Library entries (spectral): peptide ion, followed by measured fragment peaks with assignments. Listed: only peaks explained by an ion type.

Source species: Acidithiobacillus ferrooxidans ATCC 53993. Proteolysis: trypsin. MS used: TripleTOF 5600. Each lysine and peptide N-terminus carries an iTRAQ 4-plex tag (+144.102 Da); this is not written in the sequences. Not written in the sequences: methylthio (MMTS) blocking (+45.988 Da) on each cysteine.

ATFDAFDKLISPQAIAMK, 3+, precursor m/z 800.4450
216.15 23% (b1)
291.21 100% (y1)
422.26 41% (y2)
464.26 25% (b3)
493.30 65% (y3)
495.28 22% (y8 2+)
579.29 47% (b4)
650.33 31% (b5)
902.52 98% (y7)
912.43 54% (b7)
989.55 52% (y8)
1084.63 27% (y9-H2O)
1184.64 23% (b8)
1297.69 38% (b9)
1410.78 28% (b10)
2399.32 30% (precursor)
Conf.: 99%

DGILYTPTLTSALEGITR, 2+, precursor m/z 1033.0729
175.12 2% (y1)
260.14 7% (b1)
317.16 16% (b2)
402.25 34% (a3)
429.25 5% (y4-NH3)
430.24 51% (b3)
446.27 10% (y4)
543.32 54% (b4)
678.39 7% (a5)
688.38 3% (b5-H2O)
706.39 19% (b5)
759.44 2% (y7)
789.43 12% (b6-H2O)
807.44 11% (b6)
846.46 6% (y8)
947.51 10% (y9)
1005.54 2% (b8)
1024.06 2% (precursor-H2O 2+)
1060.60 5% (y10)
1161.64 6% (y11)
1240.69 7% (y12-H2O)
1258.71 100% (y12)
1341.74 5% (y13-H2O)
1359.75 42% (y13)
1504.80 3% (y14-H2O)
1522.81 49% (y14)
1617.90 3% (y15-H2O)
1635.90 28% (y15)
Conf.: 99%